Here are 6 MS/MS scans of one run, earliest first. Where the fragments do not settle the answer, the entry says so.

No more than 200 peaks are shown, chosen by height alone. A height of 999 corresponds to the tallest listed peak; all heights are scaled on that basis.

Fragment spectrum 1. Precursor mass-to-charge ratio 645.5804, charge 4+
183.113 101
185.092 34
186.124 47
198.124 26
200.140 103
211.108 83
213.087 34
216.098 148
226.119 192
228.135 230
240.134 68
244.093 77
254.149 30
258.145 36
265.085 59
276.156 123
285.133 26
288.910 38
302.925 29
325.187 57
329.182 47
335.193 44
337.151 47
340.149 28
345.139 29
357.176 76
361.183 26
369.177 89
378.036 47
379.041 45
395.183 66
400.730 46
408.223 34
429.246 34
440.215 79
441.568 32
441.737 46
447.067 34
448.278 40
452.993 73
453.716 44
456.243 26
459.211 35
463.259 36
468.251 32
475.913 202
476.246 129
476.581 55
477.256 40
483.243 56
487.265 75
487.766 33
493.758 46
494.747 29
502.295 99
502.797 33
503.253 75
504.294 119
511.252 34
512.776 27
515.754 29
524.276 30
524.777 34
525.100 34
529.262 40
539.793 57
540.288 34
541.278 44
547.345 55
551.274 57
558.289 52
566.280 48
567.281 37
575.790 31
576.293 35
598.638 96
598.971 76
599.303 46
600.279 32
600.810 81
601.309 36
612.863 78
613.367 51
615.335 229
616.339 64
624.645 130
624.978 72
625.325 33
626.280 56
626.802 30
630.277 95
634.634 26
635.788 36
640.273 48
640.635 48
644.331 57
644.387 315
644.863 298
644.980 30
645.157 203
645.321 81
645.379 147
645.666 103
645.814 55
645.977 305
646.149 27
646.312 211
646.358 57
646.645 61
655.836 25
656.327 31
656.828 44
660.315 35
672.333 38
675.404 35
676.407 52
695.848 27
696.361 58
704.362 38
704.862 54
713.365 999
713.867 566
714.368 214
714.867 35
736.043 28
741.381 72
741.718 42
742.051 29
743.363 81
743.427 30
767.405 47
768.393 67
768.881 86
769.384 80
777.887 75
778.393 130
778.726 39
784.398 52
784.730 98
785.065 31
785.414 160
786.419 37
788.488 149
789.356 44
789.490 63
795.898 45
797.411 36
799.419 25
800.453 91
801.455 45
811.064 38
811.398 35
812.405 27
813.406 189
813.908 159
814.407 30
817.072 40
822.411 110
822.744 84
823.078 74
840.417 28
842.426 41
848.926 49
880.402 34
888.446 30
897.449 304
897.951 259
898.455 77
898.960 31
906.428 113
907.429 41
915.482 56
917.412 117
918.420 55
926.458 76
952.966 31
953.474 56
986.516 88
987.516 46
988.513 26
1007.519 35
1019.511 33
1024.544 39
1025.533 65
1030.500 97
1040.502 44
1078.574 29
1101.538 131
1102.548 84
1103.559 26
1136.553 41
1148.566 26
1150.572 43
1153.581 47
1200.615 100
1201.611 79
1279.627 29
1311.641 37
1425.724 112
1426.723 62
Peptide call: LNETAKQPAAEPQVDADGKPIEEK selected as M+1, probability 99%
Chemical formula: C110H180N30O41 | Source protein: tRNA (cytosine(34)-C(5))-methyltransferase (Nsun2, Q9W4M9) | Organism: Drosophila melanogaster | Measured neutral mass: 2578.292 Da (M+1 peak) | Order taken from the database: T4-A5, P12-Q13, P20-E22, E23-K24
Explained peaks: {"713.365": "y13++", "713.867": "y13++ iso1", "897.449": "y17++", "897.951": "y17++ iso1", "228.135": "b2", "615.335": "y5", "714.368": "y13++ iso2", "475.913": "y13+++", "226.119": "internal QP", "813.406": "y15++", "785.414": "b7", "813.908": "y15++ iso1", "216.098": "internal NE-CO", "1101.538": "y10", "778.393": "y14++ iso1", "476.246": "y13+++ iso1", "276.156": "y2", "1425.724": "y13", "822.411": "y23+++", "200.140": "a2", "1200.615": "y11", "784.730": "y22+++ iso1", "598.638": "y17+++", "800.453": "y7", "369.177": "internal PAAE", "986.516": "y9", "768.881": "y14-H2O++", "1102.548": "y10 iso1", "822.744": "y23+++ iso1", "211.108": "b2-NH3", "600.810": "y11++", "769.384": "y14-H2O++ iso1", "1201.611": "y11 iso1", "440.215": "b4-H2O", "244.093": "internal NE", "898.455": "y17++ iso2", "598.971": "y17+++ iso1", "357.176": "b3", "777.887": "y14++", "823.078": "y23+++ iso2", "741.381": "y21+++", "240.134": "internal PAA", "768.393": "b22+++", "1025.533": "y19++", "616.339": "y5 iso1", "1426.723": "y13 iso1", "551.274": "y10++", "325.187": "internal PQV", "953.474": "y18-NH3++ iso1", "626.280": "internal PQVDAD", "915.482": "y8", "476.581": "y13+++ iso2", "704.862": "y13-H2O++ iso1", "784.398": "y22+++", "848.926": "y16++", "566.280": "y16+++", "186.124": "internal GK", "329.182": "b6++", "1153.581": "b11", "767.405": "b7-H2O", "493.758": "y9++", "400.730": "y7++", "441.737": "b8++", "987.516": "y9 iso1", "599.303": "y17+++ iso2", "801.455": "y7 iso1", "656.828": "y12-NH3++ iso1", "741.718": "y21+++ iso1", "1136.553": "b11-NH3", "477.256": "b9++", "529.262": "b5", "1024.544": "b10", "704.362": "y13-H2O++", "1311.641": "y12-NH3", "786.419": "b7 iso1", "601.309": "y11++ iso1", "258.145": "y2-H2O", "714.867": "y13++ iso3", "1007.519": "b10-NH3", "429.246": "internal TAKQ", "511.252": "b5-H2O", "468.251": "b9-H2O++", "952.966": "y18-NH3++", "898.960": "y17++ iso3", "656.327": "y12-NH3++", "785.065": "y22+++ iso2", "814.407": "y15++ iso2", "888.446": "y17-H2O++", "743.427": "y6", "345.139": "internal NET", "742.051": "y21+++ iso2", "840.417": "y16-NH3++", "340.149": "b3-NH3", "512.776": "b10++", "1103.559": "y10 iso2", "988.513": "y9 iso2", "198.124": "internal QP-CO", "655.836": "y12-H2O++"}

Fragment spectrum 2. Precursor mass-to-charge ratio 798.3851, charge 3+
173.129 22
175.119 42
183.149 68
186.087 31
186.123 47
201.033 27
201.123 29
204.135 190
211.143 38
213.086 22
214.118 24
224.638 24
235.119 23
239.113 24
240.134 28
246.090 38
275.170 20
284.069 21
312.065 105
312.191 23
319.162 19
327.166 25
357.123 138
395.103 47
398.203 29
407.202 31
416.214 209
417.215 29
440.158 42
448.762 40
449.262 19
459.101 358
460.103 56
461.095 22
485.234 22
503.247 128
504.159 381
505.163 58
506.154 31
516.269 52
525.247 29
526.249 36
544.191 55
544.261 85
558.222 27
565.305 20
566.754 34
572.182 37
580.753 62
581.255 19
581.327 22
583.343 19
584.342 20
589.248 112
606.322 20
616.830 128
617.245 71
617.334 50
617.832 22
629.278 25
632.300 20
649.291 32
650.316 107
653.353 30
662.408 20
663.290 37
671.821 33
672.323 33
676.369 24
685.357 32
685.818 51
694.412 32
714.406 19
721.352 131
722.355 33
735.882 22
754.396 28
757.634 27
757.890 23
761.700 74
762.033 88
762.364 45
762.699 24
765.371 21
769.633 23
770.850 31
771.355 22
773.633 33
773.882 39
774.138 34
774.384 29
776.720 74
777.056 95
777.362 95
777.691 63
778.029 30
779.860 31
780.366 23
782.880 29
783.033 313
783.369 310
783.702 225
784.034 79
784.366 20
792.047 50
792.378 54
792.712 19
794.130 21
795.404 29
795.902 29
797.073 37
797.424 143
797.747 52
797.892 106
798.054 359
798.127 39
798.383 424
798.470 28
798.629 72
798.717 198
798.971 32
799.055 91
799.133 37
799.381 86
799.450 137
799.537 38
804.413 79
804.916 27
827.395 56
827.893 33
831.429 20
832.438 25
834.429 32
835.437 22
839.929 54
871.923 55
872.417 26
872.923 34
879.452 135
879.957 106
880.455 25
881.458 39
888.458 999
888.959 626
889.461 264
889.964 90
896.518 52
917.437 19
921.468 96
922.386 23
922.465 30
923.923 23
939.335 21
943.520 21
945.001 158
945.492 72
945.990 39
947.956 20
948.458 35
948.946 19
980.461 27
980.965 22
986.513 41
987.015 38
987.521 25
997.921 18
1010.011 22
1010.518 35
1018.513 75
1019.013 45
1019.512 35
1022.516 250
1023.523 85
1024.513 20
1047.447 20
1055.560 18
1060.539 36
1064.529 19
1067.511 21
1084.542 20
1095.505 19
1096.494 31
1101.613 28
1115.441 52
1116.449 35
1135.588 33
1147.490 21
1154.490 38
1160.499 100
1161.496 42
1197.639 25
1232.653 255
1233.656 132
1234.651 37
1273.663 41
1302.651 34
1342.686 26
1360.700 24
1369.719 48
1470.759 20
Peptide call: C[Nethylmaleimide]QM[Oxidation]IPAHTHPITSLAFSPDGK selected as M+1, probability 99%
Chemical formula: C105H162N28O32S2 | Source protein: Rabconnectin-3B, isoform A (Rbcn-3B, Q9W543) | Organism: Drosophila melanogaster | Measured neutral mass: 2392.133 Da (M+1 peak) | Order taken from the database: C1-Q2, G20-K21
Explained peaks: {"888.458": "y17++", "888.959": "y17++ iso1", "798.383": "p+++ iso1", "504.159": "b3", "798.054": "p+++", "889.461": "y17++ iso2", "1232.653": "y12", "1022.516": "y10", "416.214": "y4", "798.717": "p+++ iso2", "204.135": "y2", "945.001": "y18++", "357.123": "b2", "879.452": "y17-H2O++", "1233.656": "y12 iso1", "721.352": "y7", "616.830": "y12++", "503.247": "y5", "589.248": "a4", "650.316": "y6", "879.957": "y17-H2O++ iso1", "1160.499": "b9", "921.468": "y9", "777.056": "p-CH4SO+++ iso1", "799.055": "p+++ iso3", "889.964": "y17++ iso3", "544.261": "internal PAHTH", "1023.523": "y10 iso1", "804.413": "y15++", "1018.513": "y19++", "776.720": "p-CH4SO+++", "617.245": "b4", "183.149": "internal IP-CO", "580.753": "b9++", "505.163": "b3 iso1", "827.395": "b14-H2O++", "871.923": "b15++", "839.929": "y16++", "792.378": "p-H2O+++ iso1", "685.818": "b11++", "792.047": "p-H2O+++", "617.334": "y12++ iso1", "1369.719": "y13", "186.123": "y2-H2O", "1019.013": "y19++ iso1", "440.158": "b3-CH4SO", "1161.496": "b9 iso1", "986.513": "y19-CH4SO++", "211.143": "internal IP", "987.015": "y19-CH4SO++ iso1", "1234.651": "y12 iso2", "1010.518": "y19-NH3++ iso1", "1019.512": "y19++ iso2", "872.923": "b15++ iso2", "827.893": "b14-H2O++ iso1", "722.355": "y7 iso1", "834.429": "y8", "685.357": "y13++", "770.850": "b13-H2O++", "1096.494": "b9-CH4SO", "779.860": "b13++", "407.202": "internal PAHT", "922.465": "y9 iso1", "398.203": "y4-H2O", "795.404": "y15-H2O++", "795.902": "y15-H2O++ iso1", "417.215": "y4 iso1", "201.123": "internal SL", "980.461": "b17-NH3++", "804.916": "y15++ iso1", "872.417": "b15++ iso1", "987.521": "y19-CH4SO++ iso2", "629.278": "b10++", "880.455": "y17-H2O++ iso2", "239.113": "internal HT", "780.366": "b13++ iso1", "922.386": "b7", "312.191": "internal PIT", "235.119": "internal HP", "485.234": "y5-H2O", "173.129": "internal SL-CO", "213.086": "internal PD", "1010.011": "y19-NH3++", "735.882": "y14++", "980.965": "b17-NH3++ iso1", "835.437": "y8 iso1", "771.355": "b13-H2O++ iso1", "617.832": "y12++ iso2", "584.342": "internal PITSLA iso1", "1470.759": "y14", "632.300": "y6-H2O", "319.162": "y3", "583.343": "internal PITSLA", "792.712": "p-H2O+++ iso2", "581.255": "b9++ iso1"}

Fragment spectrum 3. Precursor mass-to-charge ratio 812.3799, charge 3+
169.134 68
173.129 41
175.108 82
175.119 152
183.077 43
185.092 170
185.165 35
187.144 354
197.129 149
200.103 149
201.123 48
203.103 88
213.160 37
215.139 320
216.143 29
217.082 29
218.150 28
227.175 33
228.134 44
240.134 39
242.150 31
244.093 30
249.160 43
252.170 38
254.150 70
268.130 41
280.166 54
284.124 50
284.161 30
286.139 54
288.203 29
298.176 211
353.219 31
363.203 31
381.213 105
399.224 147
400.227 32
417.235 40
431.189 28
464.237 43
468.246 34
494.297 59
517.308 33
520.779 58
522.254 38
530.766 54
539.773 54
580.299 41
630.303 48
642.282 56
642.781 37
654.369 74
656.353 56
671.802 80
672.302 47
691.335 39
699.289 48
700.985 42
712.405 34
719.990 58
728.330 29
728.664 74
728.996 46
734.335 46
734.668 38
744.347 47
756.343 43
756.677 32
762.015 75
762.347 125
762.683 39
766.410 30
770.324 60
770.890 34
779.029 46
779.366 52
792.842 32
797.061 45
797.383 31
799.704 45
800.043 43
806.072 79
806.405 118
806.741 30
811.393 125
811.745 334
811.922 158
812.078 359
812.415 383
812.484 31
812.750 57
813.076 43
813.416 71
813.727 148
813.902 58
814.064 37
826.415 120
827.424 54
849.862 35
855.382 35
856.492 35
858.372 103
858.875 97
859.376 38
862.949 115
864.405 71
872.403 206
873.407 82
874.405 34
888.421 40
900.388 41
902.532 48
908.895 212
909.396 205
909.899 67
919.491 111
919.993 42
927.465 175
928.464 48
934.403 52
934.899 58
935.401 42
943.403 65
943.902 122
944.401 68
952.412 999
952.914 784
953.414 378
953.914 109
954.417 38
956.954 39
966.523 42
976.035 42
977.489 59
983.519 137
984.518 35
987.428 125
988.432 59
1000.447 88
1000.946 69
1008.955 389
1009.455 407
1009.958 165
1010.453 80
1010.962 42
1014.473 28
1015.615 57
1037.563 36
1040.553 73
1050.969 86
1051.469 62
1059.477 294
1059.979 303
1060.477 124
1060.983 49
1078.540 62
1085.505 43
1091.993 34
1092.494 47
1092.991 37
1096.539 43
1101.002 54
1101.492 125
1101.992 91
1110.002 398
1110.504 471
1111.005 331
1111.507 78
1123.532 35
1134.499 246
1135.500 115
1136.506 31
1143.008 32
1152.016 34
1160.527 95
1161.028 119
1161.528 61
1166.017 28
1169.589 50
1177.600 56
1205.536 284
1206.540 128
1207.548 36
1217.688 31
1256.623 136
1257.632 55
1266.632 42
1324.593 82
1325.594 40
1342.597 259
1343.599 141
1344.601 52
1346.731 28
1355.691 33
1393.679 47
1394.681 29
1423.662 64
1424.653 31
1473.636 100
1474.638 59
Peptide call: LTTTLSTNQMHAFDQNNC[Nethylmaleimide]LR selected as M+2, probability 99%
Chemical formula: C101H161N31O35S2 | Source protein: DNA topoisomerase 2 (Top2, P15348) | Organism: Drosophila melanogaster | Measured neutral mass: 2434.118 Da (M+2 peak) | Order taken from the database: N8-Q9, N17-C18
Explained peaks: {"952.412": "y15++", "952.914": "y15++ iso1", "1110.504": "y18++ iso1", "1009.455": "y16++ iso1", "1110.002": "y18++", "1008.955": "y16++", "953.414": "y15++ iso2", "187.144": "a2", "1111.005": "y18++ iso2", "215.139": "b2", "1059.979": "y17++ iso1", "1059.477": "y17++", "1205.536": "y9", "1342.597": "y10", "1134.499": "y8", "908.895": "y14++", "298.176": "b3-H2O", "872.403": "y6", "909.396": "y14++ iso1", "185.092": "internal TT-H2O", "1009.958": "y16++ iso2", "175.119": "y1", "197.129": "b2-H2O", "399.224": "b4-H2O", "1343.599": "y10 iso1", "1206.540": "y9 iso1", "1101.492": "y18-NH3++", "987.428": "y7", "1060.477": "y17++ iso2", "943.902": "y15-NH3++", "1161.028": "y19++ iso1", "1135.500": "y8 iso1", "953.914": "y15++ iso3", "858.372": "y13++", "1473.636": "y11", "858.875": "y13++ iso1", "1160.527": "y19++", "1101.992": "y18-NH3++ iso1", "203.103": "internal TT", "1000.447": "y16-NH3++", "1050.969": "y17-NH3++", "175.108": "internal TT-CO", "873.407": "y6 iso1", "1324.593": "y10-H2O", "671.802": "y10++", "1010.453": "y16++ iso3", "1111.507": "y18++ iso3", "1000.946": "y16-NH3++ iso1", "944.401": "y15-NH3++ iso1", "909.899": "y14++ iso2", "943.403": "y15-H2O++", "1051.469": "y17-NH3++ iso1", "1161.528": "y19++ iso2", "1474.638": "y11 iso1", "988.432": "y7 iso1", "1101.002": "y18-H2O++", "1344.601": "y10 iso2", "1060.983": "y17++ iso3", "201.123": "internal LS", "630.303": "y4", "672.302": "y10++ iso1", "744.347": "y5", "173.129": "internal LS-CO", "900.388": "y14-NH3++", "417.235": "b4", "1325.594": "y10-H2O iso1", "859.376": "y13++ iso2", "1207.548": "y9 iso2", "849.862": "y13-NH3++", "855.382": "y6-NH3", "874.405": "y6 iso2", "1152.016": "y19-NH3++", "400.227": "b4-H2O iso1", "792.842": "y12-NH3++", "1136.506": "y8 iso2", "244.093": "internal DQ", "288.203": "y2", "216.143": "b2 iso1", "431.189": "internal STNQ"}

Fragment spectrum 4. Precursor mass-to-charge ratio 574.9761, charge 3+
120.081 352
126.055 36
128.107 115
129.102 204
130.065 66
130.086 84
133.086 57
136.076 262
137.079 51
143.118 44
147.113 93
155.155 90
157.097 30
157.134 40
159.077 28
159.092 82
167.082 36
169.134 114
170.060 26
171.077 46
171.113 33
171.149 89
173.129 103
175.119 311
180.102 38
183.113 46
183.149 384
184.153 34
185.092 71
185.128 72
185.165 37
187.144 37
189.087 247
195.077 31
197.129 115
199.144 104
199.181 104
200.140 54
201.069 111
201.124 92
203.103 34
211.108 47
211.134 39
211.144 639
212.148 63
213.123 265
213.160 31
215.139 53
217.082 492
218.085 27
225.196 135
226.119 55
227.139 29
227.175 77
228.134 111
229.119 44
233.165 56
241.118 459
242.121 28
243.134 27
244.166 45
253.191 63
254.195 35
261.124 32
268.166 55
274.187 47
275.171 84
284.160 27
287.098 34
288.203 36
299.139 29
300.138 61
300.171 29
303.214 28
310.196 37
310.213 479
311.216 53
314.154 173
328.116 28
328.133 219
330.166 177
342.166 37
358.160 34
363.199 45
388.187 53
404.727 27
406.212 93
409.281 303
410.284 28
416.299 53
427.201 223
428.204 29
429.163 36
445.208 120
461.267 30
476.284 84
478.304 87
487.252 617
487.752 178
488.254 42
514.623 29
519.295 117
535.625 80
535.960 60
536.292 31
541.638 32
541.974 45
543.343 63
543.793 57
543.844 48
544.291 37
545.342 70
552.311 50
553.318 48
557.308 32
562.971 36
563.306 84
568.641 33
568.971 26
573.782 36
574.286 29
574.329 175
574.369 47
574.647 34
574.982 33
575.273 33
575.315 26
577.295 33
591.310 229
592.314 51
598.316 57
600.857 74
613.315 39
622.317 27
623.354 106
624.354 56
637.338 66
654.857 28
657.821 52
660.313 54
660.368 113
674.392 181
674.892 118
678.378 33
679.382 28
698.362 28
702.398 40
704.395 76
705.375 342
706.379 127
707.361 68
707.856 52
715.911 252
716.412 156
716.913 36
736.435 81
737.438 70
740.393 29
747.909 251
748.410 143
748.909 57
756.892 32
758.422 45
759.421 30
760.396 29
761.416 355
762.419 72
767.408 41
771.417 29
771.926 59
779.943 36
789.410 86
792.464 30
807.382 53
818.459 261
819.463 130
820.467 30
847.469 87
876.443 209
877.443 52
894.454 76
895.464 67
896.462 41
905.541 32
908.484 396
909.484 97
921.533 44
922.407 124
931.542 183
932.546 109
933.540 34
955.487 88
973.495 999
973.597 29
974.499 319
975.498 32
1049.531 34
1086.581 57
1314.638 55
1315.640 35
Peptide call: [Delta:H(2)C(2)]-IAVVC[Nethylmaleimide]IPSEDELKR, probability 85%
Measured neutral mass: 1721.906 Da | Order taken from the database: I1-A2
Explained peaks: {"973.495": "y8", "211.144": "b2", "487.252": "y8++", "310.213": "b3", "183.149": "a2", "974.499": "y8 iso1", "175.119": "y1", "409.281": "b4", "427.201": "internal VVC[Nethylmaleimide]", "876.443": "y7", "487.752": "y8++ iso1", "660.368": "y5", "955.487": "y8-H2O", "847.469": "b7", "789.410": "y6", "545.342": "y4", "707.361": "y11++", "637.338": "b5", "212.148": "b2 iso1", "1086.581": "y9", "543.793": "y9++", "1314.638": "y10", "200.140": "y3-NH3++", "416.299": "y3", "311.216": "b3 iso1", "707.856": "y11++ iso1", "877.443": "y7 iso1", "657.821": "y10++", "488.254": "y8++ iso2", "544.291": "y9++ iso1", "429.163": "internal PSED", "1315.640": "y10 iso1", "358.160": "internal DEL", "184.153": "a2 iso1", "756.892": "y12++", "975.498": "y8 iso2", "428.204": "internal VVC[Nethylmaleimide] iso1", "303.214": "y2", "410.284": "b4 iso1"}

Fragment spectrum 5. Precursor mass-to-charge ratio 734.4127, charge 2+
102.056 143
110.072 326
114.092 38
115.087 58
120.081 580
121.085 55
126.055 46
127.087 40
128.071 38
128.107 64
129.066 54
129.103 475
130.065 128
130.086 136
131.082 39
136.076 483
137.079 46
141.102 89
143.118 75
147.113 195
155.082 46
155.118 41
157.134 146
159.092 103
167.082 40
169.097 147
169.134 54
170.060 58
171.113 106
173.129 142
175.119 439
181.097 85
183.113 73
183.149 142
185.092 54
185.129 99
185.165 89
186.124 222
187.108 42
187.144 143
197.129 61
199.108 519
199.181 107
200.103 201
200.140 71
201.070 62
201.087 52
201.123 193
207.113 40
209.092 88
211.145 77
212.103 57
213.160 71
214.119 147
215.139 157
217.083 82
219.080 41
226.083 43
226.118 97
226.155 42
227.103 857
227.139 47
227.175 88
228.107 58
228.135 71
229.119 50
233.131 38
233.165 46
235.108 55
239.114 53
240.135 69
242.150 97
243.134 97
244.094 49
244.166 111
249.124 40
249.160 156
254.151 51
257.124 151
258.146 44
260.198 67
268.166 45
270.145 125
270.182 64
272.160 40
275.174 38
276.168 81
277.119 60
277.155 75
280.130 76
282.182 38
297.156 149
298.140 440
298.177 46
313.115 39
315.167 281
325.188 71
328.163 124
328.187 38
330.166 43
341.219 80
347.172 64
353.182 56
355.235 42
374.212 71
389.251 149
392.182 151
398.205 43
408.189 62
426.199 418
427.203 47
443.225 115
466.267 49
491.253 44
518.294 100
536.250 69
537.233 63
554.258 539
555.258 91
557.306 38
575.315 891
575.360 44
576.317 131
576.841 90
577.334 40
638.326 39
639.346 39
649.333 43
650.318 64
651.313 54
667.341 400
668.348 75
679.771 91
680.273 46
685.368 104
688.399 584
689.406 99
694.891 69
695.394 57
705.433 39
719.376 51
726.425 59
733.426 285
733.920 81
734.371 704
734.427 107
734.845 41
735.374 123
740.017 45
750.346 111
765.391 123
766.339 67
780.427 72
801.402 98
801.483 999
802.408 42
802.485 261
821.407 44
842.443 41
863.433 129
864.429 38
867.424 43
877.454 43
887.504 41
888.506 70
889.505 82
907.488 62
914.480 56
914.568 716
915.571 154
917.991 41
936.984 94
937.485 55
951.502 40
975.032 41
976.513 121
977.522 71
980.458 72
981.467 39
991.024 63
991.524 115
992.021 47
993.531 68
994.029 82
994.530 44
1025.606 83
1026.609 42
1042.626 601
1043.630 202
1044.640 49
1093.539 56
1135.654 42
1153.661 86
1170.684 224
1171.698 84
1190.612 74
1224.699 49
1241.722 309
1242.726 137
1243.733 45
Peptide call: [Delta:H(2)C(2)]-EAAQQILLGELTR, probability 90%
Source protein: Rabconnectin-3B, isoform A (Rbcn-3B, Q9W543) | Organism: Drosophila melanogaster | Measured neutral mass: 1466.811 Da | Order taken from the database: E1-A2
Explained peaks: {"801.483": "y7", "575.315": "y5", "227.103": "b2", "914.568": "y8", "1042.626": "y9", "688.399": "y6", "554.258": "b5", "199.108": "a2", "298.140": "b3", "175.119": "y1", "426.199": "b4", "667.341": "b6", "1241.722": "y11", "802.485": "y7 iso1", "1170.684": "y10", "1043.630": "y9 iso1", "200.103": "internal AQ", "215.139": "internal LT", "915.571": "y8 iso1", "257.124": "internal QQ", "389.251": "y3", "102.056": "imm E", "187.144": "internal LT-CO", "1242.726": "y11 iso1", "576.317": "y5 iso1", "270.145": "a3", "328.163": "internal AQQ", "199.181": "internal IL-CO", "171.113": "internal LG", "518.294": "y4", "689.406": "y6 iso1", "242.150": "internal QI", "243.134": "internal EL", "555.258": "b5 iso1", "576.841": "y10-H2O++", "209.092": "b2-H2O", "227.175": "internal IL", "1153.661": "y10-NH3", "1025.606": "y9-NH3", "276.168": "y2", "280.130": "b3-H2O", "668.348": "b6 iso1", "143.118": "internal LG-CO", "780.427": "b7", "536.250": "b5-H2O", "650.318": "b6-NH3", "537.233": "b5-NH3", "408.189": "b4-H2O", "197.129": "internal LT-H2O", "228.107": "b2 iso1", "1044.640": "y9 iso2", "1224.699": "y11-NH3", "427.203": "b4 iso1", "1243.733": "y11 iso2", "398.205": "a4", "649.333": "b6-H2O", "1026.609": "y9-NH3 iso1", "355.235": "internal QIL", "577.334": "y10-NH3++", "639.346": "a6", "128.071": "a1", "557.306": "y5-H2O"}

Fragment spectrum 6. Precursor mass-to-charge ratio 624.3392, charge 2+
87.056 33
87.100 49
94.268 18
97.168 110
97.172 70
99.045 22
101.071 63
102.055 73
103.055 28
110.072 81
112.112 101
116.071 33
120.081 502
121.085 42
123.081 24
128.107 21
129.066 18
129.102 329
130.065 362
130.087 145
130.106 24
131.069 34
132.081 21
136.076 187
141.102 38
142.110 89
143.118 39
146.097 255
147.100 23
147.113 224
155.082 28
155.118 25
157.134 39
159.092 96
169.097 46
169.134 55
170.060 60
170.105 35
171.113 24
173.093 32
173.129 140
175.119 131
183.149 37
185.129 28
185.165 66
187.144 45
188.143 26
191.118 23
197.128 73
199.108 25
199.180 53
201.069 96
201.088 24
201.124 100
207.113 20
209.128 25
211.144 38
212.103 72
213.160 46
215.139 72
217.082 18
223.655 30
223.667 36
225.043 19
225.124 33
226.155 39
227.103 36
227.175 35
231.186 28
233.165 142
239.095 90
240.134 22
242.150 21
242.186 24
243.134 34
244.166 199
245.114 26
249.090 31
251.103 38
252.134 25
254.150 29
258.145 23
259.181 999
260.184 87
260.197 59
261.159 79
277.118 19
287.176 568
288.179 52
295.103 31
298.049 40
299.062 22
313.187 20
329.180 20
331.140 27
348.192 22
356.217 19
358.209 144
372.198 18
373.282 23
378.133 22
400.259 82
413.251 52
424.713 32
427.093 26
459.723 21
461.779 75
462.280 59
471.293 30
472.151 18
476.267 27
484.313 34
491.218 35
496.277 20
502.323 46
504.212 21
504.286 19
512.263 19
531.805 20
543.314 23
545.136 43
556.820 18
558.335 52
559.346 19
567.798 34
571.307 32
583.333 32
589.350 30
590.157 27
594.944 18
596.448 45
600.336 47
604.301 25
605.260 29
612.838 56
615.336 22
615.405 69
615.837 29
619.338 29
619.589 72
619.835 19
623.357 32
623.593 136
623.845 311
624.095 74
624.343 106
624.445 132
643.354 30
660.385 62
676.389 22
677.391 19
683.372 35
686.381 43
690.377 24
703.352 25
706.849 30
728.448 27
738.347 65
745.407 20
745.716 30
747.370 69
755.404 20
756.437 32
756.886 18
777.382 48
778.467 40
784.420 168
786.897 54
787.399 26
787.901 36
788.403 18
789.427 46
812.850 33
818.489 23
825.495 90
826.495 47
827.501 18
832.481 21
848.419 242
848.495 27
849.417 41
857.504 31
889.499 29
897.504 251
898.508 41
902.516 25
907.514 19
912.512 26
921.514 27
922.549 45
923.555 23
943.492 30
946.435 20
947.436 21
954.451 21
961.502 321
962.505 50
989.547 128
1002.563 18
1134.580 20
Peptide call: [Delta:H(2)C(2)]-LFLTM[Oxidation]EINPK, probability 65%
Measured neutral mass: 1246.664 Da
Explained peaks: {"259.181": "a2", "287.176": "b2", "120.081": "imm F", "129.102": "y1-H2O", "961.502": "y8", "897.504": "y8-CH4SO", "848.419": "y7", "147.113": "y1", "244.166": "y2", "784.420": "y7-CH4SO", "130.087": "y1-NH3", "358.209": "y3", "624.343": "p++", "112.112": "a1", "260.184": "a2 iso1", "400.259": "b3", "102.055": "imm E", "747.370": "y6", "288.179": "b2 iso1", "962.505": "y8 iso1", "777.382": "b6", "600.336": "y5", "121.085": "imm F iso1", "849.417": "y7 iso1", "898.508": "y8-CH4SO iso1", "226.155": "y2-H2O", "683.372": "y6-CH4SO", "491.218": "internal LTM[Oxidation]E", "87.056": "imm N", "424.713": "y7++", "943.492": "y8-H2O", "471.293": "y4", "615.837": "p-H2O++ iso1", "130.106": "y1-H2O iso1", "615.336": "p-H2O++", "378.133": "internal TM[Oxidation]E", "504.212": "internal M[Oxidation]EIN"}

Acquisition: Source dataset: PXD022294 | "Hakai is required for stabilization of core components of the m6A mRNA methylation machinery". Source organism: Drosophila melanogaster. Sample conditions: strain: S2R+; material: cells; genotype: control knockdown (lacZ dsRNA). The peptides come from proteins digested with trypsin. Fragmentation was carried out by HCD, with Q Exactive Plus as the instrument.